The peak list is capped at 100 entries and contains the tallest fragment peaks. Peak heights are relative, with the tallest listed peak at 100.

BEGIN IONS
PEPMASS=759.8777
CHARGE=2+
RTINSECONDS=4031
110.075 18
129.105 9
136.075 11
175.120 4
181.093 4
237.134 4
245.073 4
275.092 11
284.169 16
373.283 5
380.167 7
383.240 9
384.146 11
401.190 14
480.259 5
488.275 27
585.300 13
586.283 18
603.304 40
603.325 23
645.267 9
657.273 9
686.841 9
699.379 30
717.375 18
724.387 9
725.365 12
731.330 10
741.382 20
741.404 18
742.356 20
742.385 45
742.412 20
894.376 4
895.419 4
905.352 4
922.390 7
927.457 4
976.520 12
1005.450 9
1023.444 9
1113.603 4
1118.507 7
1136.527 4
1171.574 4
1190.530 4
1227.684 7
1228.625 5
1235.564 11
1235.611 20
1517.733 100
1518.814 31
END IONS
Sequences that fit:
1. YQGGHNAGHTIVHK [almost certain, 99%]
PTMs: none
Elemental formula: C66H99N23O19
Calculated mass: 1517.7488 Da
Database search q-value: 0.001
Protein match: Adenylosuccinate synthetase (purA, P56137)
Position in protein: 32-45
Taxon: Helicobacter pylori
Measured neutral mass: 1517.741 Da
Ions assigned: 1235.611: b(12); 284.169: y(2); 976.520: y(9); 136.075: imm(Y); 383.240: y(3); 657.273: b(6); 686.841: b(13)++; 1023.444: b(10); 922.390: b(9); 1118.507: b(11)-H2O; 480.259: y(9)-NH3++; 905.352: b(9)-NH3; 1113.603: y(10); 1136.527: b(11)

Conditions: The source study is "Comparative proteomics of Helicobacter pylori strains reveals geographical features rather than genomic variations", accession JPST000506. Experimental condition: organism: Helicobacter pylori. The protease used was trypsin.